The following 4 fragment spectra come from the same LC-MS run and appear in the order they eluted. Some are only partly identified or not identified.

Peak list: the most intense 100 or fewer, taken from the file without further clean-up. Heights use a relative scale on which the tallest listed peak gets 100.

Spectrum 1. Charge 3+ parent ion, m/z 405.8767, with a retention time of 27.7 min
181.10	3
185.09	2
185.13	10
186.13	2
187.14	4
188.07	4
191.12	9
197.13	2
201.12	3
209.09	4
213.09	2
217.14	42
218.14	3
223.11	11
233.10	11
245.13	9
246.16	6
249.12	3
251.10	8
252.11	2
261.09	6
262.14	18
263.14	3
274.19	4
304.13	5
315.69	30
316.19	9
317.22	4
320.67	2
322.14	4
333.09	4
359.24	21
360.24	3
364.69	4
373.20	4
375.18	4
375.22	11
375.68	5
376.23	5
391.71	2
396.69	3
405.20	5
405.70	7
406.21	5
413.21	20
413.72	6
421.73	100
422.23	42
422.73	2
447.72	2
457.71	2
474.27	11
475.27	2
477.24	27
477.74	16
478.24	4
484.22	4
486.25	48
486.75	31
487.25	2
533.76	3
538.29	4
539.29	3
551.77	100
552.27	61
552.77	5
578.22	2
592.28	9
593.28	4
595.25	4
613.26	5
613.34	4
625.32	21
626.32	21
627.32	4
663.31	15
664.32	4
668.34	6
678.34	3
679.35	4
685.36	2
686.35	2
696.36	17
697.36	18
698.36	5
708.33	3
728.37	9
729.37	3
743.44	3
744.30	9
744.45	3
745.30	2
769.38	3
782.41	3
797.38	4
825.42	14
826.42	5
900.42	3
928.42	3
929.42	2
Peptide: LMEPDRDLAR
Estimated probability: 99%
Also possible: nothing close
Elemental formula: C50H86N16O17S | Bonds covered: 8 of 9 | Source protein: Putative exocyst complex component sec3 protein (CTHT_0043330, G0S8T7) | Protein's organism: Chaetomium thermophilum | Stretches of unproven order: A9-R10
Explained peaks: 551.77 (y9^2+) | 421.73 (y7^2+) | 552.27 (y9^2+ iso1) | 486.25 (y8^2+) | 217.14 (a2) | 422.23 (y7^2+ iso1) | 486.75 (y8^2+ iso1) | 315.69 (y5^2+) | 477.24 (y8-H2O^2+) | 359.24 (y3) | 413.21 (y7-NH3^2+) | 477.74 (y8-H2O^2+ iso1) | 825.42 (y7-NH3) | 474.27 (y4) | 233.10 (internal ME-CO) | 185.13 (internal LA) | 728.37 (y6-NH3) | 316.19 (y5^2+ iso1) | 245.13 (b2) | 246.16 (y2) | 261.09 (internal ME) | 413.72 (y7-NH3^2+ iso1) | 668.34 (internal PDRDLA) | 826.42 (y7-NH3 iso1) | 552.77 (y9^2+ iso2) | 484.22 (internal PDRD) | 613.34 (y5-NH3) | 364.69 (y6-NH3^2+) | 478.24 (y8-H2O^2+ iso2) | 373.20 (y6^2+) | 218.14 (a2 iso1) | 729.37 (y6-NH3 iso1) | 360.24 (y3 iso1) | 422.73 (y7^2+ iso2) | 213.09 (internal PD) | 487.25 (y8^2+ iso2) | 475.27 (y4 iso1) | 186.13 (internal LA iso1) | 185.09 (internal PD-CO)

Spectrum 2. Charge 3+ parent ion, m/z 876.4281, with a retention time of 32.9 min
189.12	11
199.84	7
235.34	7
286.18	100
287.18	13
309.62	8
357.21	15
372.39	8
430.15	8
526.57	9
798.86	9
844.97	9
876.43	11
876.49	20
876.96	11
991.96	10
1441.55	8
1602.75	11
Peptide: VAVQEGNFPEKDTANNGTQQAAAPAV
Estimated probability: 60%
Also possible: nothing close
Explained peaks: 286.18 (y3) | 357.21 (y4) | 287.18 (y3 iso1) | 876.43 (prec^3+) | 189.12 (y2) | 991.96 (b19-H2O^2+)

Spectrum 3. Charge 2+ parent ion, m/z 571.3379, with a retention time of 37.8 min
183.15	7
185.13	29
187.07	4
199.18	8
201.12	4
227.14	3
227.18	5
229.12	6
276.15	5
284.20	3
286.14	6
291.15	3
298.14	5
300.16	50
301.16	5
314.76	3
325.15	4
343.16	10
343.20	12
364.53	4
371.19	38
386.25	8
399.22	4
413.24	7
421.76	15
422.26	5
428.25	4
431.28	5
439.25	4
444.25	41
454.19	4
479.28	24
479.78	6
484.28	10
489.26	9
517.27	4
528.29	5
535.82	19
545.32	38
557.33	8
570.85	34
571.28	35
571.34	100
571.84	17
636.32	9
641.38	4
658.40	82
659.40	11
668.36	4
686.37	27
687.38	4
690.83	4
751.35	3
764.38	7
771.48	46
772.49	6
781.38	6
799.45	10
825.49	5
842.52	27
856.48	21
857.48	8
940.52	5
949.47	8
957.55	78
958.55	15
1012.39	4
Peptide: EQILLNGARK
Estimated probability: 90%
Also possible: nothing close
Elemental formula: C49H88N16O15 | Bonds covered: 4 of 9 | Source protein: Uncharacterized protein (CTHT_0059050, G0SD59) | Protein's organism: Chaetomium thermophilum | Stretches of unproven order: E1-I3, G7-K10
Explained peaks: 571.34 (prec^2+) | 658.40 (y6) | 771.48 (y7) | 545.32 (y5) | 371.19 (b3) | 571.84 (prec^2+ iso1) | 343.20 (a3) | 659.40 (y6 iso1) | 484.28 (b4) | 386.25 (y7^2+) | 772.49 (y7 iso1) | 528.29 (y5-NH3) | 431.28 (y4) | 641.38 (y6-NH3)

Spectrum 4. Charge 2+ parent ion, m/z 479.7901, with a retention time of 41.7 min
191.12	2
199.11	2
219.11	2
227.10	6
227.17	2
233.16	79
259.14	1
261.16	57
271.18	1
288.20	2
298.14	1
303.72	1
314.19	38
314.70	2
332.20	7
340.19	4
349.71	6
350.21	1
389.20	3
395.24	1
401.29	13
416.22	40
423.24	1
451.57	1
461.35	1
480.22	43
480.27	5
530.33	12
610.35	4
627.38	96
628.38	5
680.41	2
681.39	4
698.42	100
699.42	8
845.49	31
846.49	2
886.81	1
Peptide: LFAPEILR
Estimated probability: 99%
Also possible: nothing close
Elemental formula: C46H75N11O11 | Bonds covered: 6 of 7 | Source protein: 40S ribosomal protein S16-like protein (CTHT_0054540, G0SBR7) | Protein's organism: Chaetomium thermophilum | Stretches of unproven order: L7-R8
Explained peaks: 698.42 (y6) | 627.38 (y5) | 233.16 (a2) | 261.16 (b2) | 314.19 (y5^2+) | 845.49 (y7) | 401.29 (y3) | 530.33 (y4) | 699.42 (y6 iso1) | 332.20 (b3) | 349.71 (y6^2+) | 227.10 (internal PE) | 628.38 (y5 iso1) | 681.39 (y6-NH3) | 340.19 (internal PEI) | 610.35 (y5-NH3) | 288.20 (y2) | 846.49 (y7 iso1) | 191.12 (internal FA-CO) | 219.11 (internal FA) | 314.70 (y5^2+ iso1) | 227.17 (internal IL) | 680.41 (y6-H2O) | 199.11 (internal PE-CO) | 350.21 (y6^2+ iso1) | 271.18 (y2-NH3) | 298.14 (internal APE)

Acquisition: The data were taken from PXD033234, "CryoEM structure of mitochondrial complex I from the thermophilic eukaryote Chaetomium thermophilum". The biological source of the sample is Thermochaetoides thermophila. Recorded for this sample: material: purified mitochondrial complex I. Cleaved with trypsin. Note that the data were acquired on Orbitrap Fusion Lumos with HCD fragmentation.